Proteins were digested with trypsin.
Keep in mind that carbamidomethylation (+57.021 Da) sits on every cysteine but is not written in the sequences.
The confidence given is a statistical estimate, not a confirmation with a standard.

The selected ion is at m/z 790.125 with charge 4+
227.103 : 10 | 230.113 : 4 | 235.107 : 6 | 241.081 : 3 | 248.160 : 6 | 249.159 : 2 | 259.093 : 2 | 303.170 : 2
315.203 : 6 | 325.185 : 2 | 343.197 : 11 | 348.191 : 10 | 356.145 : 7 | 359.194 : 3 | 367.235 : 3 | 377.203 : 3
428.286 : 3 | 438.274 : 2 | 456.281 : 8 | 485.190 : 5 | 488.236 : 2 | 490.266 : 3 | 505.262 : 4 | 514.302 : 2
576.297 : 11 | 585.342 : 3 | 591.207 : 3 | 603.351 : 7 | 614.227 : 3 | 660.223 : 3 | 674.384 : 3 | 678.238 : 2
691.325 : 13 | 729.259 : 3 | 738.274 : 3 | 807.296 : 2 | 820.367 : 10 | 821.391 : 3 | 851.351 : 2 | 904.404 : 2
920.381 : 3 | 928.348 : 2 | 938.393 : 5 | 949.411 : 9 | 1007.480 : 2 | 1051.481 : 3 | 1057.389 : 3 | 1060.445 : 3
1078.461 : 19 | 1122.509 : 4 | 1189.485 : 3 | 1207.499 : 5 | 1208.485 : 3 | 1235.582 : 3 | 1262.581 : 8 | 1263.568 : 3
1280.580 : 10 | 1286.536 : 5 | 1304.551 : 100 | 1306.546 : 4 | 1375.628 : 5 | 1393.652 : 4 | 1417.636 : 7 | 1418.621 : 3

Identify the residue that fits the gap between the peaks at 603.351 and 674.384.
The spacing of 71.033 matches alanine (A), whose residue mass is 71.037.

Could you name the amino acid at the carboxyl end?
K = lysine.

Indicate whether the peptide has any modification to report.
Yes. Mods: oxidation on M8.

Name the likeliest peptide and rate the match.
ASAILFAM[Oxidation]EGADSLIAYLPEEEEDAQETK
Posterior probability: 99%

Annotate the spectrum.
* 248.16 = y2
* 377.20 = y3
* 505.26 = y4
* 576.30 = y5
* 691.33 = y6
* 820.37 = y7
* 949.41 = y8
* 1078.46 = y9
* 1207.50 = y10
* 1304.55 = y11
* 1417.64 = y12
* 230.11 = b3
* 343.20 = b4
* 456.28 = b5
* 603.35 = b6
* 674.38 = b7
* 1007.48 = b10
* 1280.58 = b13
* 1393.65 = b14
* 359.19 = y3-H2O
* 488.24 = y4-NH3
* 1060.45 = y9-H2O
* 1189.49 = y10-H2O
* 1286.54 = y11-H2O
* 325.19 = b4-H2O
* 438.27 = b5-H2O
* 585.34 = b6-H2O
* 1262.58 = b13-H2O
* 315.20 = a4
* 428.29 = a5
* 227.10 = PE internal
* 235.11 = AY internal
* 241.08 = EE-H2O internal
* 259.09 = EE internal
* 348.19 = IAY internal
* 356.15 = PEE internal
* 485.19 = PEEE internal
* 614.23 = PEEEE internal
* 729.26 = PEEEED internal

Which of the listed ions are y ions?
y2, y3, y4, y5, y6, y7, y8, y9, y10, y11 and y12.

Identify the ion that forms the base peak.
Ion: y11. m/z: 1304.551. Corresponds to the last 11 residues (PEEEEDAQETK), charge 1+.

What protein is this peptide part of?
Oxidoreductase (SMACR_08481, A0A8S8ZJW1), residues 70 to 98.